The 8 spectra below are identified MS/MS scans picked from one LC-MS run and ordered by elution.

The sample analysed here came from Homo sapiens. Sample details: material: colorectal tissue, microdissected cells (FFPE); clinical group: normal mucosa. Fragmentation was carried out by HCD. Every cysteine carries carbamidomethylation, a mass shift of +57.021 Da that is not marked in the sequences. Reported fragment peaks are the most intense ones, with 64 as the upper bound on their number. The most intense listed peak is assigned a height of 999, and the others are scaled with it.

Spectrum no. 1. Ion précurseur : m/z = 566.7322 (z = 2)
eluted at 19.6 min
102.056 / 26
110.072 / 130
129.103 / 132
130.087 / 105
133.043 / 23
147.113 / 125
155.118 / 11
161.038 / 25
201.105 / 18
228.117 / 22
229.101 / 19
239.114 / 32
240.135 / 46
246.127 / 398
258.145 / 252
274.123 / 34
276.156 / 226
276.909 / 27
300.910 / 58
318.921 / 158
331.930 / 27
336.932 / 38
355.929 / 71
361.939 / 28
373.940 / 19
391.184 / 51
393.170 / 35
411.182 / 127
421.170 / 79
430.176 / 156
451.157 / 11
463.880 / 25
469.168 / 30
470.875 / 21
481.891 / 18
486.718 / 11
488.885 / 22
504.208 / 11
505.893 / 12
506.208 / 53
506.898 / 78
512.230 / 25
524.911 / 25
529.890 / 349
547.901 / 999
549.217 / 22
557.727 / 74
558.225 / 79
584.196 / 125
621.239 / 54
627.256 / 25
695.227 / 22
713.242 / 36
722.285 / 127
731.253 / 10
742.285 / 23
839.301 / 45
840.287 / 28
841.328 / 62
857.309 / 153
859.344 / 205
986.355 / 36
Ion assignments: imm. E at 102.06; imm. H at 110.07; y1-H2O at 129.10; y1-NH3 at 130.09; a1 at 133.04; y1 at 147.11; internal-HT at 239.11; a2 at 246.13; y2-H2O at 258.15; b2 at 274.12; y2 at 276.16; y3 at 391.18; b3-H2O at 393.17; b3 at 411.18; y7-H2O++ at 421.17; y7++ at 430.18; internal-HTDD at 469.17; y8++ at 486.72; y4 at 506.21; b4 at 512.23; prec-H2O++ at 557.73; prec-NH3++ at 558.23; y5 at 621.24; b5 at 627.26; y6 at 722.29; b6 at 742.29; b7-H2O at 839.30; y7-H2O at 841.33; b7 at 857.31; y7 at 859.34; b8 at 986.36
Best match: CIHTDDDEK
ID confidence: 99%
Modifications: only the fixed ones | Calculated monoisotopic mass: 1131.4503 Da | Matched intensity: 55% | Bond coverage: 8 of 8 | Taxon: Homo sapiens | Residues the ladder does not order: none

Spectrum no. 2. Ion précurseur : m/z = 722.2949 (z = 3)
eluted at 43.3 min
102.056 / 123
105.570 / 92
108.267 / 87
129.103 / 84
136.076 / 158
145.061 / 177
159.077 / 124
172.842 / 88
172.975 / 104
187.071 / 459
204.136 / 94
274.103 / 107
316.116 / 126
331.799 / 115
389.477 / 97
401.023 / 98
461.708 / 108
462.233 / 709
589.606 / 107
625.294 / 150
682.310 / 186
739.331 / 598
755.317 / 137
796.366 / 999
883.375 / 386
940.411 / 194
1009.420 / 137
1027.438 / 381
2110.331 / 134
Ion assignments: imm. E at 102.06; y1-H2O at 129.10; imm. Y at 136.08; internal-SG at 145.06; a2 at 159.08; b2 at 187.07; y2 at 204.14; b3 at 274.10; internal-GEE at 316.12; y12-H2O++ at 461.71; y6 at 462.23; y7 at 625.29; y8 at 682.31; y9 at 739.33; y19-H2O++ at 755.32; y10 at 796.37; y11 at 883.38; y12 at 940.41; y13-H2O at 1009.42; y13 at 1027.44
Best match: GESGGSYGGGEEASGSGGGYGGGSGK
ID confidence: 90%
Modifications: none | Calculated monoisotopic mass: 2163.8577 Da | Matched intensity: 85% | Bond coverage: 11 of 25 | Taxon: Homo sapiens | Residues the ladder does not order: G1-E2, G4-A13, G21-S24, G25-K26

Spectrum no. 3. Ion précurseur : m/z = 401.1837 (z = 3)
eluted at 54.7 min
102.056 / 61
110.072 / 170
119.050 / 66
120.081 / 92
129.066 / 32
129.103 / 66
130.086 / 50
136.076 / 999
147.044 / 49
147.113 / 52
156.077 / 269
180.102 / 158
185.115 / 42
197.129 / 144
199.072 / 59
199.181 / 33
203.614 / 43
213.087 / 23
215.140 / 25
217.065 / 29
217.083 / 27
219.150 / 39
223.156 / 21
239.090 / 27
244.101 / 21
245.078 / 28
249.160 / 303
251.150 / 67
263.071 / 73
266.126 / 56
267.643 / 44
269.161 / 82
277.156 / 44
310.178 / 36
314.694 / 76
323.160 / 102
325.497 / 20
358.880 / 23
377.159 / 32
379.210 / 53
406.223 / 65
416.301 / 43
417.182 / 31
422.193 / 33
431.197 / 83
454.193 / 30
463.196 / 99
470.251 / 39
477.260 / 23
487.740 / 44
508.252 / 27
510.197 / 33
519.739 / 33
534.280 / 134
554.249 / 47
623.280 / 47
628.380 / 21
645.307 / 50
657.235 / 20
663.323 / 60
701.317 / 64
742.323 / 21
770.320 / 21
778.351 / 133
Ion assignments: imm. E at 102.06; imm. H at 110.07; internal-GA at 129.07; imm. Y at 136.08; y1 at 156.08; y3++ at 203.61; internal-DE-CO at 217.08; internal-DE at 245.08; a2 at 249.16; y2-H2O at 251.15; internal-M[+15.9949]D at 263.07; internal-GAH at 266.13; y5++ at 267.64; y2 at 269.16; b2 at 277.16; y6-H2O++ at 323.16; internal-GAHL at 379.21; y3 at 406.22; y8-CH4SO++ at 431.20; y8-H2O++ at 454.19; y8++ at 463.20; y4 at 477.26; y9-CH4SO++ at 487.74; y9++ at 519.74; y5 at 534.28; y6-H2O at 645.31; y6 at 663.32; y7 at 778.35
Best match: YLM[+15.9949]DEGAHLH
ID confidence: 99%
Modifications: oxidation on M3 | Calculated monoisotopic mass: 1200.5234 Da | Matched intensity: 66% | Bond coverage: 9 of 9 | Taxon: Homo sapiens | Residues the ladder does not order: none

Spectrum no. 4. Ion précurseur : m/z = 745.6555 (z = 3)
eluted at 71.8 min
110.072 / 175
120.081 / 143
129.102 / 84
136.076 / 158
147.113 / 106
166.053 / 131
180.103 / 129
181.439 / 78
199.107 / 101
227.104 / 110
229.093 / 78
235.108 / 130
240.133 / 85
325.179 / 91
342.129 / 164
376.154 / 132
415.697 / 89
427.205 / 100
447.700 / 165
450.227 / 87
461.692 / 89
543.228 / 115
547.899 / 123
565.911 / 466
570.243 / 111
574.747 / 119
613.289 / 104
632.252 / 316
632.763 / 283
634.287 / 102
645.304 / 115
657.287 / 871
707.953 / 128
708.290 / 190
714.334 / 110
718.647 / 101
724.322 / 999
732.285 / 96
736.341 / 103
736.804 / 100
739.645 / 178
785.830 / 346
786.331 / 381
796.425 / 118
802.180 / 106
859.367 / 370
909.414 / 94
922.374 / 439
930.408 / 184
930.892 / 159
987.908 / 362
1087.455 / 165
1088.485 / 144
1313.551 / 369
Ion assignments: imm. H at 110.07; imm. Y at 136.08; internal-PED at 342.13; b3 at 376.15; y4 at 450.23; b8++ at 461.69; b5 at 570.24; b10++ at 574.75; y5 at 613.29; b11++ at 632.25; b6-CH4SO at 634.29; y11++ at 657.29; y18+++ at 707.95; y18+++ isotope at 708.29; prec-H2O+++ at 739.65; y7 at 859.37; b8 at 922.37; y16++ at 930.41; y17++ at 987.91; y9 at 1087.46; y11 at 1313.55
Best match: LM[+15.9949]DHGQSHPEDIDMYSTRS
ID confidence: 99%
Modifications: oxidation on M2 | Calculated monoisotopic mass: 2233.9368 Da | Matched intensity: 46% | Bond coverage: 10 of 18 | Taxon: Homo sapiens | Residues the ladder does not order: H4-G5, Q6-H8, P9-E10, D13-M14, S16-S19

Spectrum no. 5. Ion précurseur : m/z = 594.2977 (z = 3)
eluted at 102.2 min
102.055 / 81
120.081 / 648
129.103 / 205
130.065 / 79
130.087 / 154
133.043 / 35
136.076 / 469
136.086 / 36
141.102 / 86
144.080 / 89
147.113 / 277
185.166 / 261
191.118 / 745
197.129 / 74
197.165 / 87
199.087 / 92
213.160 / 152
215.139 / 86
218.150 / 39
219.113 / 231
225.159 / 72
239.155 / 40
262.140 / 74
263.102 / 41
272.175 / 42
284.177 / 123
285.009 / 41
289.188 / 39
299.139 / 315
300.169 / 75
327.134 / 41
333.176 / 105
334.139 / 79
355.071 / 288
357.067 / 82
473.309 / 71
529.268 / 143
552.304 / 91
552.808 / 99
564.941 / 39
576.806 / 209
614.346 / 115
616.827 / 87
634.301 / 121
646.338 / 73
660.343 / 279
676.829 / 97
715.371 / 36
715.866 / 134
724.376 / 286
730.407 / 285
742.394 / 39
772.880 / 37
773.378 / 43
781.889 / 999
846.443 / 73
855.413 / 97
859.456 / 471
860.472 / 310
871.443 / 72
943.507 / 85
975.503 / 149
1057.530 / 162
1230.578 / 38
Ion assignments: imm. E at 102.06; imm. F at 120.08; y1-H2O at 129.10; y1-NH3 at 130.09; y1 at 147.11; a2 at 191.12; internal-LT-H2O at 197.13; internal-LT at 215.14; b2 at 219.11; y2 at 262.14; internal-FD at 263.10; y3 at 333.18; b3 at 334.14; y10++ at 552.30; y10++ isotope at 552.81; y11++ at 616.83; y6 at 634.30; b12++ at 660.34; y13-H2O++ at 715.37; y13-NH3++ at 715.87; y13++ at 724.38; y14-H2O++ at 772.88; y14-NH3++ at 773.38; y14++ at 781.89; y15++ at 855.41; y8 at 860.47
Best match: AFDQSESRLLTAEADK
ID confidence: 99%
Modifications: none | Calculated monoisotopic mass: 1779.8639 Da | Matched intensity: 54% | Bond coverage: 11 of 15 | Taxon: Homo sapiens | Residues the ladder does not order: Q4-S5, S7-R8, T11-A12

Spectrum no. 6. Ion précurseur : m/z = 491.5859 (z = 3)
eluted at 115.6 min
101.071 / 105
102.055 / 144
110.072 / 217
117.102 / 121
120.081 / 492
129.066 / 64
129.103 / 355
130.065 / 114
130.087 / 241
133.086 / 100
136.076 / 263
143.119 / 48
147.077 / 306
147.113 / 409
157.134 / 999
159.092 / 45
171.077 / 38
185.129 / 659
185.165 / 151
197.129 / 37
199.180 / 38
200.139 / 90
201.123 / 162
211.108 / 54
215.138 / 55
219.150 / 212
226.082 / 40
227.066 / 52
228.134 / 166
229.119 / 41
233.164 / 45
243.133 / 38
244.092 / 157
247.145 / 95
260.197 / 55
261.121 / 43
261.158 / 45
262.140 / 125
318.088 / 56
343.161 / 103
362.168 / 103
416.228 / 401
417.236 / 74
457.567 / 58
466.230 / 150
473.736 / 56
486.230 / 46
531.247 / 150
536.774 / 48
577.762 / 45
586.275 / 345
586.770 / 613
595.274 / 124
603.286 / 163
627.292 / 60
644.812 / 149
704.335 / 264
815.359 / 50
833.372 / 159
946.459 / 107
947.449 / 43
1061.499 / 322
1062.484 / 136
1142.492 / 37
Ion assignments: imm. Q at 101.07; imm. E at 102.06; imm. H at 110.07; imm. F at 120.08; y1-H2O at 129.10; y1-NH3 at 130.09; y1 at 147.11; a2 at 157.13; b2 at 185.13; internal-VQ-CO at 200.14; internal-DL-CO at 201.12; internal-LE-CO at 215.14; internal-VQ at 228.13; internal-DL at 229.12; internal-LE at 243.13; internal-QD at 244.09; y2 at 262.14; internal-VQD at 343.16; y4 at 466.23; y8++ at 473.74; y9++ at 531.25; y10-H2O++ at 586.28; y10-NH3++ at 586.77; y10++ at 595.27; y5 at 603.29; y11++ at 644.81; y6 at 704.34; y7-H2O at 815.36; y7 at 833.37; y8 at 946.46; y9 at 1061.50
Best match: ALVQDLETHGFDK
ID confidence: 99%
Modifications: none | Calculated monoisotopic mass: 1471.7307 Da | Matched intensity: 70% | Bond coverage: 10 of 12 | Taxon: Homo sapiens | Residues the ladder does not order: A1-L2, G10-F11

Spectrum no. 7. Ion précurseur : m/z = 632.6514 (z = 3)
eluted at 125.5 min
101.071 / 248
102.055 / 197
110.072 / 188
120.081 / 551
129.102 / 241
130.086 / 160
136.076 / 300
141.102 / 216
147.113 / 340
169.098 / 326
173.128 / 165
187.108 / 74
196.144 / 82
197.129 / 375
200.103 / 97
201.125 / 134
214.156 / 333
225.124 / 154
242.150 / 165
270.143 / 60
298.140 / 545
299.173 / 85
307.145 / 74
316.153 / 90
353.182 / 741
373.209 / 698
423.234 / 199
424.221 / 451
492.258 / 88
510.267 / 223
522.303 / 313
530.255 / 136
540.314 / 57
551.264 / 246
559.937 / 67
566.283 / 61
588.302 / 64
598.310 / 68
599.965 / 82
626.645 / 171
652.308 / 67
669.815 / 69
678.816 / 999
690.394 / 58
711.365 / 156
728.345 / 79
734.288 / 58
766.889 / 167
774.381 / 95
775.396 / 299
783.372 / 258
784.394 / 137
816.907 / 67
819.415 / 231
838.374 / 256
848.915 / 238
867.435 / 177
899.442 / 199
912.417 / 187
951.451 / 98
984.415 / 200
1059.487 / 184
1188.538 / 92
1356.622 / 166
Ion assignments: a1 at 101.07; imm. E at 102.06; imm. H at 110.07; imm. F at 120.08; y1-H2O at 129.10; y1-NH3 at 130.09; internal-PA-CO at 141.10; y1 at 147.11; internal-PA at 169.10; y3++ at 187.11; internal-VP at 197.13; internal-QA at 200.10; a2 at 214.16; b2-NH3 at 225.12; b2 at 242.15; internal-PAE at 298.14; internal-QAV at 299.17; b3-NH3 at 353.18; y3 at 373.21; b4-H2O at 423.23; b4-NH3 at 424.22; y4-H2O at 492.26; y4 at 510.27; b5-H2O at 522.30; y8++ at 530.26; b5 at 540.31; prec-H2O+++ at 626.65; y11-H2O++ at 669.82; y11++ at 678.82; b7-H2O at 690.39; y12++ at 728.35; y6 at 783.37; y7 at 912.42; y8 at 1059.49; y9 at 1188.54; y11 at 1356.62
Best match: QLQAVPAEFECIHPEK
ID confidence: 99%
Modifications: only the fixed ones | Calculated monoisotopic mass: 1894.9247 Da | Matched intensity: 71% | Bond coverage: 10 of 15 | Taxon: Homo sapiens | Residues the ladder does not order: Q1-L2, Q3-A4, P6-A7, C11-I12, P14-E15

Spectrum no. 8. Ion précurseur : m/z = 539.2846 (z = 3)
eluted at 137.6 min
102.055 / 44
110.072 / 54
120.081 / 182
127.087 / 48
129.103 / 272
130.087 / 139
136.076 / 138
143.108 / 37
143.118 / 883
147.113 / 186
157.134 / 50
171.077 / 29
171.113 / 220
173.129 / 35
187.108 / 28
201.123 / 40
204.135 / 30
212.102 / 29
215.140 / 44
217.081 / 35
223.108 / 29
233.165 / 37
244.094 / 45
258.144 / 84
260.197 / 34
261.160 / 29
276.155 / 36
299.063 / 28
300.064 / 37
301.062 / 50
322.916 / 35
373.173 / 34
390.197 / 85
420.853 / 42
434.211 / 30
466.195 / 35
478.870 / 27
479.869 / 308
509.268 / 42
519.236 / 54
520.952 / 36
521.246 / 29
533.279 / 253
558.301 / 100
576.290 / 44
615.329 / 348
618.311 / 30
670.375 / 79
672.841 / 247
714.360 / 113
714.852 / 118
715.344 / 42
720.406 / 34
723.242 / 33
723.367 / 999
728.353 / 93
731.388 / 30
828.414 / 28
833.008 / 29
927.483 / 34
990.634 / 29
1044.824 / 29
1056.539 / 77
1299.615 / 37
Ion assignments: imm. E at 102.06; y1-H2O at 129.10; y1-NH3 at 130.09; a2 at 143.12; y1 at 147.11; b2 at 171.11; internal-LT at 215.14; internal-TD at 217.08; internal-EN at 244.09; y2-H2O at 258.14; y2 at 276.16; y3-NH3 at 373.17; y3 at 390.20; b8-H2O++ at 434.21; y4 at 519.24; prec-H2O+++ at 533.28; y9++ at 558.30; y10++ at 615.33; y5 at 618.31; y11++ at 672.84; y6-NH3 at 714.36; y12-NH3++ at 714.85; y12++ at 723.37; y6 at 731.39
Best match: GLTDNVERIVENEK
ID confidence: 99%
Modifications: none | Calculated monoisotopic mass: 1614.8213 Da | Matched intensity: 68% | Bond coverage: 10 of 13 | Taxon: Homo sapiens | Residues the ladder does not order: G1-L2, V6-R8